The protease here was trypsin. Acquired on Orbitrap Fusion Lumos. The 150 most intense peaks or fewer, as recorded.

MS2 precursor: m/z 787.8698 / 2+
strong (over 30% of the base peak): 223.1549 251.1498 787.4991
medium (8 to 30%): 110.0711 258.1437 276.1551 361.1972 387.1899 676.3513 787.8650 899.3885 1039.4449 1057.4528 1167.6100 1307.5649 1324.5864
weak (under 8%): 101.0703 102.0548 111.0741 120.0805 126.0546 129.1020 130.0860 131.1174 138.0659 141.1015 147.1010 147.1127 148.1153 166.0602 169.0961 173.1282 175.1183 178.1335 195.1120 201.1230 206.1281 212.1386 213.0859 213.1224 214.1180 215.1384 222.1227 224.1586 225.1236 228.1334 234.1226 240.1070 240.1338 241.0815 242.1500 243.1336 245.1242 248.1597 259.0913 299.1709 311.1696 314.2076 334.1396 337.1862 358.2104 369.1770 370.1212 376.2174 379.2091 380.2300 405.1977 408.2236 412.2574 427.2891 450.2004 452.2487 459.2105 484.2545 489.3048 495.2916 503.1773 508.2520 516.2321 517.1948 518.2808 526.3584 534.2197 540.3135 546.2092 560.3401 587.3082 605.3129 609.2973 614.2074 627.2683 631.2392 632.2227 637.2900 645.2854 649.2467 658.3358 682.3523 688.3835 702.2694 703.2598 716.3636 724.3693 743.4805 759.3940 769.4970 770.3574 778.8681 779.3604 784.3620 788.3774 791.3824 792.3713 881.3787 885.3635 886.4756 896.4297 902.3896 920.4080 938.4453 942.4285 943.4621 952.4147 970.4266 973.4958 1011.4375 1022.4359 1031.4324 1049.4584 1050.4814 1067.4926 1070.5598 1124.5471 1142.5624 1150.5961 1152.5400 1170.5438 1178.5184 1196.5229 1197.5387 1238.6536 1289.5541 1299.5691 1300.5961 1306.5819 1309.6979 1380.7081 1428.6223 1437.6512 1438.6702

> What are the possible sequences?
HLQEEFDASLEEK
Assignment confidence: 99%

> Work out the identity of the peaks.
147.1127: y1 +K; 276.1551: y2 +E; 405.1977: y3 +E; 518.2808: y4 +L; 605.3129: y5 +S; 676.3513: y6 +A; 791.3824: y7 +D; 938.4453: y8 +F; 1067.4926: y9 +E; 1196.5229: y10 +E; 1324.5864: y11 +Q; 251.1498: b2 +HL; 379.2091: b3 +Q; 508.2520: b4 +E; 637.2900: b5 +E; 784.3620: b6 +F; 899.3885: b7 +D; 450.2004: b7^2; 970.4266: b8 +A; 1057.4528: b9 +S; 1170.5438: b10 +L; 1299.5691: b11 +E; 1428.6223: b12 +E; 129.1020: y1-18; 130.0860: y1-17; 258.1437: y2-18; 387.1899: y3-18; 587.3082: y5-18; 658.3358: y6-18; 1178.5184: y10-18; 1306.5819: y11-18; 1307.5649: y11-17; 361.1972: b3-18; 881.3787: b7-18; 952.4147: b8-18; 1039.4449: b9-18; 1152.5400: b10-18; 223.1549: a2; 609.2973: a5; 942.4285: a8; 778.8681: precursor-18^2; 779.3604: precursor-17^2; 787.8650: precursor^2; 173.1282: int SL-28; 201.1230: int SL; 215.1384: int LE-28; 225.1236: int LE-18; 241.0815: int EE-18; 242.1500: int LQ; 243.1336: int LE; 259.0913: int EE; 334.1396: int FDA; 459.2105: int SLEE; 534.2197: int QEEF; 101.0703: Q immonium; 102.0548: E immonium; 110.0711: H immonium; 120.0805: F immonium; 111.0741: H immonium 13C; 148.1153: y1 13C; 224.1586: a2 13C